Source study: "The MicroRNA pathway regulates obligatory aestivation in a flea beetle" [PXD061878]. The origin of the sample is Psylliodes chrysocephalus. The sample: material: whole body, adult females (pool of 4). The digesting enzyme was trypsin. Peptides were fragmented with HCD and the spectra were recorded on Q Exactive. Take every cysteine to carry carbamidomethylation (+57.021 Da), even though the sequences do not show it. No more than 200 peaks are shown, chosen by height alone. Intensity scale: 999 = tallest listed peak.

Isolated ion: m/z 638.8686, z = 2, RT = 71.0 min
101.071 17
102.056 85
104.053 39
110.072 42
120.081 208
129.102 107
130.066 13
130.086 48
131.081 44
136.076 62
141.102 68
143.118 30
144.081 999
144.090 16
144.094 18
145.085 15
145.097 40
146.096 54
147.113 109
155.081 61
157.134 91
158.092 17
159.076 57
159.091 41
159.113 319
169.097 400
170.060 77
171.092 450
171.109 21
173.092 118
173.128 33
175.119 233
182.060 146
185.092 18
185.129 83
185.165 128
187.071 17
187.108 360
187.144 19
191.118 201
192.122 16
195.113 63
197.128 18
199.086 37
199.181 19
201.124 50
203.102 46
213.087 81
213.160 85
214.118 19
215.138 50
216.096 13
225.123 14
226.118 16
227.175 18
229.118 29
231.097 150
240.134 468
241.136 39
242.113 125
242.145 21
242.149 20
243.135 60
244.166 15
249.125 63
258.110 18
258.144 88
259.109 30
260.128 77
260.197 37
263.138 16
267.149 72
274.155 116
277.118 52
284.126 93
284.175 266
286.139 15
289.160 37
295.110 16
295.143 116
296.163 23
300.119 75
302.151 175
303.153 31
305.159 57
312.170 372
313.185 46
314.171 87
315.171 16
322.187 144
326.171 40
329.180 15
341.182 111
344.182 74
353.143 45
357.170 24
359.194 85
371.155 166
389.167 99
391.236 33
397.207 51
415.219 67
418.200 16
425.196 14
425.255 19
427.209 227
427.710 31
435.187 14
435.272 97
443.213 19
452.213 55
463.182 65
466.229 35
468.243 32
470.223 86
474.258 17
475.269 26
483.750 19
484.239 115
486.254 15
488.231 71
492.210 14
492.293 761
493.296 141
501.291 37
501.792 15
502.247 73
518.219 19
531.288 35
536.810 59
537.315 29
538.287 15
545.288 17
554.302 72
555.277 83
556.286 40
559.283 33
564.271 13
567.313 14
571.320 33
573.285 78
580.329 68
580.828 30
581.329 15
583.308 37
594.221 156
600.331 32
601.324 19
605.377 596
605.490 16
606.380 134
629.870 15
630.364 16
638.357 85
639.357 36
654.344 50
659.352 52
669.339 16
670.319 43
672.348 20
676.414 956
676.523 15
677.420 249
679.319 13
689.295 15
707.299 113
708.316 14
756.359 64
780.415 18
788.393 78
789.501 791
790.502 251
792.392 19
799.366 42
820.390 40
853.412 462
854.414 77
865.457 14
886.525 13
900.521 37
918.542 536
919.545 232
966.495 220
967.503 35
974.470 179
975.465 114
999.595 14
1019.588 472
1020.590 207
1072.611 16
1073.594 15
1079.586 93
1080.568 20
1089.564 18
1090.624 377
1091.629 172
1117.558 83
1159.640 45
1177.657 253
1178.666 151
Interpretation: VSATELALGLFR
Confidence: 99%
Modifications: none
Molecular formula: C58H97N15O17
Calculated monoisotopic mass: 1275.7187 Da
Precursor error: +3.1 ppm
Matched intensity: 55%
Cleavages seen: 11 of 11
Protein match: Mitochondrial glutamate carrier 2 (PSYICH_LOCUS8794, A0A9P0GGW2)
Taxon: Psylliodes chrysocephalus
Neutral mass: 1275.723 Da
Residues the ladder does not order: none
Fragment ions: 102.056 = imm E, 120.081 = imm F, 131.081 = internal SA-CO, 145.097 = internal AT-CO, 155.081 = internal AT-H2O, 157.134 = internal LA-CO, 158.092 = y1-NH3, 159.076 = internal SA, 159.113 = a2, 169.097 = b2-H2O, 173.092 = internal AT, 175.119 = y1, 185.129 = internal LA, 187.108 = b2, 203.102 = internal TE-CO, 213.087 = internal TE-H2O, 215.138 = internal EL-CO, 225.123 = internal EL-H2O, 231.097 = internal TE, 240.134 = b3-H2O, 241.136 = b3-H2O 13C, 242.149 = internal ALG, 243.135 = internal EL, 258.144 = b3, 296.163 = internal ELA-H2O, 305.159 = y2-NH3, 314.171 = internal ELA, 315.171 = internal ELA 13C, 322.187 = y2, 326.171 = internal TEL-H2O, 341.182 = b4-H2O, 344.182 = internal TEL, 359.194 = b4, 389.167 = internal SATE, 415.219 = internal ATEL, 435.272 = y3, 470.223 = b5-H2O, 475.269 = y4-NH3, 488.231 = b5, 492.293 = y4, 493.296 = y4 13C, 501.291 = y9-H2O 2+, 501.792 = y9-H2O 2+ 13C, 536.810 = y10-H2O 2+, 537.315 = y10-H2O 2+ 13C, 580.329 = y11-H2O 2+, 580.828 = y11-H2O 2+ 13C, 581.329 = y11-H2O 2+ 13C2, 583.308 = b6-H2O, 601.324 = b6, 605.377 = y5, 606.380 = y5 13C, 654.344 = b7-H2O, 676.414 = y6, 677.420 = y6 13C, 789.501 = y7, 790.502 = y7 13C, 918.542 = y8, 919.545 = y8 13C, 1019.588 = y9, 1020.590 = y9 13C, 1072.611 = y10-H2O, 1073.594 = y10-NH3, 1090.624 = y10, 1091.629 = y10 13C, 1159.640 = y11-H2O, 1177.657 = y11, 1178.666 = y11 13C